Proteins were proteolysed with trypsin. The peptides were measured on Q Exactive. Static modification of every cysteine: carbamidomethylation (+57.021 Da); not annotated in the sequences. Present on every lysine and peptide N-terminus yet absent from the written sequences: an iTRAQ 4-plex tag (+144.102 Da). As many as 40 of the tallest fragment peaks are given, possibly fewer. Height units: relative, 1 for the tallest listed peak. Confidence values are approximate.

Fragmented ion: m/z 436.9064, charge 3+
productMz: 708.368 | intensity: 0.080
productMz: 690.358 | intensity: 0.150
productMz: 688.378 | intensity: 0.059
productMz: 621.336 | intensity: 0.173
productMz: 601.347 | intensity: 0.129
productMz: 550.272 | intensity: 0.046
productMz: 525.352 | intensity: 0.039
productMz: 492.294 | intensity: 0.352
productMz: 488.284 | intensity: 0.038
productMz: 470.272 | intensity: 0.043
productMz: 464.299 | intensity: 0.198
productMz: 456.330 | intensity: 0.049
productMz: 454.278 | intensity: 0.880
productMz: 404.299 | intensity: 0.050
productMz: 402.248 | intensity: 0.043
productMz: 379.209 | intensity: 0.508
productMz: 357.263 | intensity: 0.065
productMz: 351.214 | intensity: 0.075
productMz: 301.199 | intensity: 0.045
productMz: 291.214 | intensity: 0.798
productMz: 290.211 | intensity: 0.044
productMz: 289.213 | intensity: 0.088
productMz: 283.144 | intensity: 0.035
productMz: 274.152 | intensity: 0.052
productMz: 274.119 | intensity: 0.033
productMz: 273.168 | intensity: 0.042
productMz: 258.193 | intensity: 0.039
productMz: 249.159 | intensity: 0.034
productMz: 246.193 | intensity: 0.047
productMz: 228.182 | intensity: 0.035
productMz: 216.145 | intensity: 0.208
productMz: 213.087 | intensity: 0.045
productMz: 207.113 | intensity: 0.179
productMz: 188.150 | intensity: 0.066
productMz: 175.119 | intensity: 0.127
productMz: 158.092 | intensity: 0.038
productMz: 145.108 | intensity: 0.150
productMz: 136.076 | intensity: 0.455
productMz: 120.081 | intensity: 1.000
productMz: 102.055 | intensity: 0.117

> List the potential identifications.
- AYLESFYK: 99%

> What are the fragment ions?
102.06 -> immonium E | 120.08 -> immonium F | 136.08 -> immonium Y | 145.11 -> cleaved tag | 188.15 -> a1 | 216.15 -> b1 | 291.21 -> y1 | 351.21 -> a2 | 379.21 -> b2 | 454.28 -> y2 | 464.30 -> a3 | 492.29 -> b3 | 601.35 -> y3 | 621.34 -> b4 | 688.38 -> y4 | 690.36 -> b5-18 | 708.37 -> b5